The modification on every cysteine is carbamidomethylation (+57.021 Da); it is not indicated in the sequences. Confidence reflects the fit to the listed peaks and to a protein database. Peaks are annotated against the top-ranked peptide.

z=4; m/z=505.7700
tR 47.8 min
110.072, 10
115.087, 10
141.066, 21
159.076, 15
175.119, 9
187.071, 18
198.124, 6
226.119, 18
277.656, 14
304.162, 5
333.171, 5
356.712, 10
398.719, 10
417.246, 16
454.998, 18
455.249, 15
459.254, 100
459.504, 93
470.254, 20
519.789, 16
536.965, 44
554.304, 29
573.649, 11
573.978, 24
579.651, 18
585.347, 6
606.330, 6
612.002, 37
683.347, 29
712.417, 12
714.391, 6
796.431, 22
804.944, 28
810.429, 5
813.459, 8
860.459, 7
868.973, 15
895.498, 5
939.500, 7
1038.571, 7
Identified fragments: 175.119 y1; 304.162 y2; 417.246 y3; 554.304 y4; 277.656 y4^2; 683.347 y5; 796.431 y6; 398.719 y6^2; 895.498 y7; 804.944 y15^2; 536.965 y15^3; 868.973 y16^2; 579.651 y16^3; 612.002 y17^3; 459.254 y17^4; 187.071 b2; 333.171 y5-H2O^2; 860.459 y16-NH3^2; 159.076 a2; 198.124 int(PQ-CO); 226.119 int(PQ); 110.072 imm H; 459.504 y17^4 isotope
Top candidate: ADPQGSGRITAAVIEHLER (prob. 99%)
Modified residues: none | Molecular formula: C85H142N28O29 | Mass error: +0.6 ppm | Cleavages seen: 10 of 18 | Species: Homo sapiens | Precursor neutral mass: 2019.051 Da

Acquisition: Sampled organism(s): Homo sapiens. Proteolysis: trypsin. For these spectra the fragmentation method was HCD.